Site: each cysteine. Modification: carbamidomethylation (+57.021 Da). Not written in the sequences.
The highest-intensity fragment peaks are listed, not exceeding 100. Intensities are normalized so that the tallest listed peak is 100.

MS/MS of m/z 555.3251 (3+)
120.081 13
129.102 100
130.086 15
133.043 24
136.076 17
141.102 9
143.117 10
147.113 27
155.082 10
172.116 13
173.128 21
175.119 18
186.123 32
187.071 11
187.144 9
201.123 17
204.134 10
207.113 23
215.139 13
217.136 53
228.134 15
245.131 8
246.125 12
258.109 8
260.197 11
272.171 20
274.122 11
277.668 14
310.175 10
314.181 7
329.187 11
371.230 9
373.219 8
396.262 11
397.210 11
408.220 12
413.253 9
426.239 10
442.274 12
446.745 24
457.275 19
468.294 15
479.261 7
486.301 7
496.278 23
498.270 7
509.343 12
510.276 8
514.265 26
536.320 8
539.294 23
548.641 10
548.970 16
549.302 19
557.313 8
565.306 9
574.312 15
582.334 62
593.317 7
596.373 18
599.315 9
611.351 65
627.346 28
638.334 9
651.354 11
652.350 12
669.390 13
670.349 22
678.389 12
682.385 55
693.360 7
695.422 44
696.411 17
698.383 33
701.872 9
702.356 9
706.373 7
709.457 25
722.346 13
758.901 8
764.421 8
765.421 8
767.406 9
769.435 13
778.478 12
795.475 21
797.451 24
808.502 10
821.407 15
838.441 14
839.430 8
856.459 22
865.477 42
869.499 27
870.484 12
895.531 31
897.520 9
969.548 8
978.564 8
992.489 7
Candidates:
1. SLKGPILCLAGPPGVGK, very strong, 99%
Mods: only the fixed ones
Chemical formula: C75H130N20O20S
Precursor error: +2.6 ppm
Intensity explained: 29%
Residues the ladder does not order: S1-L2, K3-I6, P13-V15
Peaks accounted for: [(129.102, "y1-H2O"), (130.086, "y1-NH3"), (133.043, "imm C(cam)"), (147.113, "y1"), (173.128, "a2"), (186.123, "y2-H2O"), (201.123, "b2"), (204.134, "y2"), (277.668, "y6²⁺"), (426.239, "b8-H2O²⁺"), (457.275, "y5"), (596.373, "b6"), (611.351, "y7"), (682.385, "y8"), (709.457, "b7"), (795.475, "y9"), (869.499, "b8")]

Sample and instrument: Source species: Bacillus atrophaeus ATCC 9372. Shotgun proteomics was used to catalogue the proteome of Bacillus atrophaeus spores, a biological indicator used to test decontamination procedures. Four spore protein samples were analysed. Recorded for this sample: strain: ATCC 9372; material: spores; extract: SDS-PAGE single band, trypsin digest. Digestion: trypsin. Spectrometer: Q Exactive HF.